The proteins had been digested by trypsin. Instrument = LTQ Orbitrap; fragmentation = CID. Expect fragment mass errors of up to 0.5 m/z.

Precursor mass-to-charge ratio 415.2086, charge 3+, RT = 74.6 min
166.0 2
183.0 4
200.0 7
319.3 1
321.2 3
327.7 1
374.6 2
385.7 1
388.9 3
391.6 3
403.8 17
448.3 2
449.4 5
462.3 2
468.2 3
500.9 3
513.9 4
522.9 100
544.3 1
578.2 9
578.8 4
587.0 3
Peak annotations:
ion	m/z
y3 +SSK	321.2
y4 +F	468.2
y7^2 +DKW	449.4
y8^2 +F	522.9
y9^2 +Q	587.0
b2 +AQ	200.0
b6^2	388.9
y8-H2O^2	513.9
b2-NH3	183.0
y9-NH3^2 or y9-H2O^2	578.2
First choice: AQFDKWFSSK
Estimated probability: 99%
Could also be: none
PTMs: none
Theoretical neutral mass: 1242.6033 Da
Mass error: +0.5 ppm
Share of listed intensity explained: 78%
Bond coverage: 5 of 9
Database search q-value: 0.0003
Order not fixed by the main ion series: D4-W6, S8-K10